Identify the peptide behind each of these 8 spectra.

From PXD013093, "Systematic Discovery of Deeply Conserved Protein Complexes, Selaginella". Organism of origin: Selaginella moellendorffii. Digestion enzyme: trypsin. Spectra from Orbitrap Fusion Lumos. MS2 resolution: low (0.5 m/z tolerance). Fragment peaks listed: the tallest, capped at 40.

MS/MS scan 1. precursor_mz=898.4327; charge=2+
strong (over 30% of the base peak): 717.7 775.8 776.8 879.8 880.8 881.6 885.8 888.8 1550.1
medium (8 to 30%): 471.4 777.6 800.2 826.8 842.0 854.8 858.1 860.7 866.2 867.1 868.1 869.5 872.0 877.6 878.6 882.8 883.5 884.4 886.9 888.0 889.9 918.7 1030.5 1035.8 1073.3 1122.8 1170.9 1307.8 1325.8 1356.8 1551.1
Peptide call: M(+15.99)VPEFEEAAFSAPLNK
Est. probability: 90%
Other candidates: -
Modified residues: oxidation on M1
Formula: C81H122N18O26S
Measured neutral mass: 1794.851 Da
Interpreted peaks: 775.8: y14 2+; 1550.1: y14; 1551.1: y14 isotope; 471.4: y4; 1325.8: b12; 860.7: b7-H2O; 918.7: y9; 1307.8: b12-H2O

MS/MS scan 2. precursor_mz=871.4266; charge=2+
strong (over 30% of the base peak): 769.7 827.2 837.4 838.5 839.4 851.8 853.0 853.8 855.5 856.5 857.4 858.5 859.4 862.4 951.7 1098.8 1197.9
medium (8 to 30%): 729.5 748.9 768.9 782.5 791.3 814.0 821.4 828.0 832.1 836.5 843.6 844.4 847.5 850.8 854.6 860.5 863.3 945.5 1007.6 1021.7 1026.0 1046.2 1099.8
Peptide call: LSTDGAVFNSGLNTM(+15.99)AK
Est. probability: 90%
Other candidates: -
Modified residues: oxidation on M15
Formula: C73H120N20O27S
Measured neutral mass: 1740.839 Da
Interpreted peaks: 1098.8: y10; 862.4: precursor-H2O 2+; 951.7: y9; 1197.9: y11; 837.4: y8; 1099.8: y10 isotope

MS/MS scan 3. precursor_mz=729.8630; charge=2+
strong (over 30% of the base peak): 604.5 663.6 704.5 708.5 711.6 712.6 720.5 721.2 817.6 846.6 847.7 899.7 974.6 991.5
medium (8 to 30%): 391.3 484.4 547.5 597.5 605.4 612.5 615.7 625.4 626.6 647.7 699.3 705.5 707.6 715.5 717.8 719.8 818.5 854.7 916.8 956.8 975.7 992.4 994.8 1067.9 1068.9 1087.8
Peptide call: QGDELVLGNVGDSR
Est. probability: 90%
Other candidates: -
Modified residues: none
Formula: C59H99N19O24
Measured neutral mass: 1457.711 Da
Interpreted peaks: 721.2: precursor-H2O 2+; 817.6: y8; 704.5: y7; 916.8: y9; 647.7: y6; 625.4: b6-NH3; 705.5: y7 isotope; 818.5: y8 isotope

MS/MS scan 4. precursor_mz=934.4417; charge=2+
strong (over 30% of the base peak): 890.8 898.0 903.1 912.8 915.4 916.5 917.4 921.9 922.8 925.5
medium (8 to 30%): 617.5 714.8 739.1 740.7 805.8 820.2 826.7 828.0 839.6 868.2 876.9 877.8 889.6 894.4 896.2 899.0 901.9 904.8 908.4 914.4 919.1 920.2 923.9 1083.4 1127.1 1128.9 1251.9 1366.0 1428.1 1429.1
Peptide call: (+42.01)-M(+15.99)DVVTSTQM(+15.99)LAGQGIDK
Est. probability: 90%
Other candidates: -
Modified residues: acetylation on the N-terminus, oxidation on M1 and oxidation on M9
Formula: C76H130N20O30S2
Organism: Selaginella moellendorffii
Measured neutral mass: 1866.869 Da
Interpreted peaks: 925.5: precursor-H2O 2+; 617.5: y6; 1366.0: y13

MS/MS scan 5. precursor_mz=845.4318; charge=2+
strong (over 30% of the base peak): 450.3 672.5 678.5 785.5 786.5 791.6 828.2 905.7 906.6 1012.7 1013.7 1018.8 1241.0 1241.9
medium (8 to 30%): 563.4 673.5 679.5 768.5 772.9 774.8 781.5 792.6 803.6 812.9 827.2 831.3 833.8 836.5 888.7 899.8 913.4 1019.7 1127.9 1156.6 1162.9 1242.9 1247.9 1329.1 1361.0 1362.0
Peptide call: (+42.01)-SSLNDLLNLDISDTK
Est. probability: 99%
Other candidates: -
Modified residues: acetylation on the N-terminus
Formula: C71H120N18O29
Organism: Selaginella moellendorffii
Measured neutral mass: 1688.849 Da
Interpreted peaks: 905.7: y8; 1012.7: b9; 785.5: b7; 1018.8: y9; 1241.0: b11; 678.5: y6; 906.6: y8 isotope; 672.5: b6; 450.3: y4; 1241.9: b11 isotope; 791.6: y7; 786.5: b7 isotope; 1019.7: y9 isotope; 792.6: y7 isotope; 679.5: y6 isotope; 1127.9: b10; 673.5: b6 isotope; 899.8: b8; 1361.0: y12; 836.5: precursor-H2O 2+; 563.4: y5; 768.5: b7-NH3; 888.7: y8-NH3

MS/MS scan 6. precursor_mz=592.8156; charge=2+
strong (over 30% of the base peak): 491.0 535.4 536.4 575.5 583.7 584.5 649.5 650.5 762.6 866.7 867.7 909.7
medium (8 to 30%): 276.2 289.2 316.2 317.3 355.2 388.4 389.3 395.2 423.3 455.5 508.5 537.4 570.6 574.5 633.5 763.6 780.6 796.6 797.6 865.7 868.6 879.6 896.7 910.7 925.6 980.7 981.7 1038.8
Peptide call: GFAFINFVNR
Est. probability: 99%
Other candidates: -
Modified residues: none
Formula: C57H81N15O13
Organism: Selaginella moellendorffii
Measured neutral mass: 1183.617 Da
Interpreted peaks: 649.5: y5; 762.6: y6; 536.4: b5; 583.7: precursor-H2O 2+; 909.7: y7; 535.4: y4; 491.0: y8 2+; 763.6: y6 isotope; 980.7: y8; 388.4: y3; 910.7: y7 isotope; 423.3: b4; 289.2: y2; 896.7: b8; 276.2: b3; 537.4: b5 isotope; 797.6: b7; 879.6: b8-NH3; 508.5: a5; 981.7: y8 isotope; 455.5: y7 2+; 780.6: b7-NH3; 633.5: b6-NH3

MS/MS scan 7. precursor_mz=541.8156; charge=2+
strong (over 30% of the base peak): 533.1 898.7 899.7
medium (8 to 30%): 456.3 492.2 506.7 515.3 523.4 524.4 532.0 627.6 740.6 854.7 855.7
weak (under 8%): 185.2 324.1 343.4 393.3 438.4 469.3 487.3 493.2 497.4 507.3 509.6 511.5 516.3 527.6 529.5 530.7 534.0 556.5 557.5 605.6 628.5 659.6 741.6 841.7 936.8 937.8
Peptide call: ALGTLAYFVK
Est. probability: 99%
Other candidates: -
Modified residues: none
Formula: C53H83N11O13
Measured neutral mass: 1081.617 Da
Interpreted peaks: 533.1: precursor-H2O 2+; 898.7: y8; 899.7: y8 isotope; 627.6: y5; 740.6: y6; 456.3: b5; 506.7: y9 2+; 628.5: y5 isotope; 556.5: y4; 527.6: b6; 393.3: y3; 841.7: y7; 185.2: b2; 509.6: b6-H2O; 936.8: b9; 741.6: y6 isotope; 343.4: b4; 438.4: b5-H2O; 557.5: y4 isotope

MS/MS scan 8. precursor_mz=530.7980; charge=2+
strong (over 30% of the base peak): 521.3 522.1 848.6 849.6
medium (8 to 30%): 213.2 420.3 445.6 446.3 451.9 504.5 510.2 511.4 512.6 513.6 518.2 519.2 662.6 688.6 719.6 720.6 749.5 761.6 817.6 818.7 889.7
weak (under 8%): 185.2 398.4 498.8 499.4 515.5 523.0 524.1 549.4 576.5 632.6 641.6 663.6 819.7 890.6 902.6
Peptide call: LVESVLDSAK
Est. probability: 90%
Other candidates: -
Modified residues: none
Formula: C46H81N11O17
Organism: Selaginella moellendorffii
Measured neutral mass: 1059.581 Da
Interpreted peaks: 848.6: y8; 522.1: precursor-H2O 2+; 849.6: y8 isotope; 719.6: y7; 213.2: b2; 720.6: y7 isotope; 420.3: y4; 632.6: y6; 515.5: y5-H2O; 185.2: a2; 641.6: b6